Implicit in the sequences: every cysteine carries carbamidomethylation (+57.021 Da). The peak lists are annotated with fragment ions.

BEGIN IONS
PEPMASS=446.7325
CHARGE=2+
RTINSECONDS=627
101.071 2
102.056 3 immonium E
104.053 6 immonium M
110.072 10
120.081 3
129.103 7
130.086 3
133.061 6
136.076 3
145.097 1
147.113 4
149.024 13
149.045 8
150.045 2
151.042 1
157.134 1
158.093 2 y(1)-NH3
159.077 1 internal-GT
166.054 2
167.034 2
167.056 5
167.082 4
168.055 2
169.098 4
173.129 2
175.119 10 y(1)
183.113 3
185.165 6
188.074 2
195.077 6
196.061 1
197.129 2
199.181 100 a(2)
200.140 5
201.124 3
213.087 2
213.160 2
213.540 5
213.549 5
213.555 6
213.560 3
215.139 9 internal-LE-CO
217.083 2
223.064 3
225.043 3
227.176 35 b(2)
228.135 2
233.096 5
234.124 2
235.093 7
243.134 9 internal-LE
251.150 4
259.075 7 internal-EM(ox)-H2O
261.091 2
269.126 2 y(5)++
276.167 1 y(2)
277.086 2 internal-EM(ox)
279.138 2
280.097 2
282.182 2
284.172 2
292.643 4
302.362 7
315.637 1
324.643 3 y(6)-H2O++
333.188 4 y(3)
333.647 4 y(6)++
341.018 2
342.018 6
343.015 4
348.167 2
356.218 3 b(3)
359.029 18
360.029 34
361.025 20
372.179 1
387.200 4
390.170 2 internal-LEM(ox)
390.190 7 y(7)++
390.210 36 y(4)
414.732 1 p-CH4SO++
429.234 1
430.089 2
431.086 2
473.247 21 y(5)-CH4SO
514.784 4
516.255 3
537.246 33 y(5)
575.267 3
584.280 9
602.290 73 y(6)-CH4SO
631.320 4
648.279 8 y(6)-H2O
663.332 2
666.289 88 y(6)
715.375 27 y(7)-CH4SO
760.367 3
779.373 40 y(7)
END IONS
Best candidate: ILEM(ox)GGTR (firm, 99%)
Elemental formula: C36H65N11O13S; Theoretical neutral mass: 891.4484 Da; Mass error: +2.3 ppm; Explained intensity: 63%; Bonds covered: 7 of 7; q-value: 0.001; Stretches of unproven order: none

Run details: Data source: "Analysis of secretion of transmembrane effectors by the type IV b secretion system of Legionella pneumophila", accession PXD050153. Sampled organism(s): Legionella pneumophila. Digested with trypsin. Recorded with HCD fragmentation (instrument: Q Exactive).